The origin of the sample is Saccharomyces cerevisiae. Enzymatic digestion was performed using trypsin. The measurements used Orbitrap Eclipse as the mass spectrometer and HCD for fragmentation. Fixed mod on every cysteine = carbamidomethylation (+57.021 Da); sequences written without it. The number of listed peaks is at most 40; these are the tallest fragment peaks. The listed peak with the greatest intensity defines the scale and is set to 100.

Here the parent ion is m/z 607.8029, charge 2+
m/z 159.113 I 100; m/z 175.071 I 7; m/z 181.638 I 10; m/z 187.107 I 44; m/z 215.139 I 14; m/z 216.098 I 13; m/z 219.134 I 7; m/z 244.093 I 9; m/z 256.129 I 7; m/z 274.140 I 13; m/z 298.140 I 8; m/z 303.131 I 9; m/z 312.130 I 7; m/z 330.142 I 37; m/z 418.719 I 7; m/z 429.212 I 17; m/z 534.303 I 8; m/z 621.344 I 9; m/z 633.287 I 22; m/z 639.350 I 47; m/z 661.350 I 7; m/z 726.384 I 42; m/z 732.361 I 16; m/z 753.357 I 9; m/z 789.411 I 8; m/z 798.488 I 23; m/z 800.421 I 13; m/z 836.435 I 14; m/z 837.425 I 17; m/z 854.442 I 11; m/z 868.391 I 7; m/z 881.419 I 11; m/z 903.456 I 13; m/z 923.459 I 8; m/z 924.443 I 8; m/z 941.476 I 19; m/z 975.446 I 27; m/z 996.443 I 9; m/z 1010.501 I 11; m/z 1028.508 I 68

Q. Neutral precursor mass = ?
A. 1213.591 Da, where the mass equals 2 times (m/z − 1.00728).

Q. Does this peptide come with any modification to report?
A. Modifications to report: none.

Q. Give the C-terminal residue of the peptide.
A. Serine, written S.

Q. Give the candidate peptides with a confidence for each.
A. SVSSQSPIVHSS (0.99)

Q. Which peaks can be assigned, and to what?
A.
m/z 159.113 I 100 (a2); m/z 175.071 I 7 (y2-H2O); m/z 181.638 I 10 (unassigned); m/z 187.107 I 44 (b2); m/z 215.139 I 14 (unassigned); m/z 216.098 I 13 (internal-SQ); m/z 219.134 I 7 (unassigned); m/z 244.093 I 9 (unassigned); m/z 256.129 I 7 (b3-H2O); m/z 274.140 I 13 (b3); m/z 298.140 I 8 (unassigned); m/z 303.131 I 9 (internal-SSQ); m/z 312.130 I 7 (y3-H2O); m/z 330.142 I 37 (y3); m/z 418.719 I 7 (y8-H2O++); m/z 429.212 I 17 (y4); m/z 534.303 I 8 (internal-PIVHS); m/z 621.344 I 9 (y6-H2O); m/z 633.287 I 22 (unassigned); m/z 639.350 I 47 (y6); m/z 661.350 I 7 (unassigned); m/z 726.384 I 42 (y7); m/z 732.361 I 16 (unassigned); m/z 753.357 I 9 (unassigned); m/z 789.411 I 8 (unassigned); m/z 798.488 I 23 (unassigned); m/z 800.421 I 13 (unassigned); m/z 836.435 I 14 (y8-H2O); m/z 837.425 I 17 (unassigned); m/z 854.442 I 11 (y8); m/z 868.391 I 7 (unassigned); m/z 881.419 I 11 (unassigned); m/z 903.456 I 13 (unassigned); m/z 923.459 I 8 (y9-H2O); m/z 924.443 I 8 (y9-NH3); m/z 941.476 I 19 (y9); m/z 975.446 I 27 (unassigned); m/z 996.443 I 9 (unassigned); m/z 1010.501 I 11 (y10-H2O); m/z 1028.508 I 68 (y10)

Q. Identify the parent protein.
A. Low affinity vacuolar monovalent cation/H(+) antiporter (VNX1, P42839), residues 73 to 84.

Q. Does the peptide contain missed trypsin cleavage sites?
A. None were missed.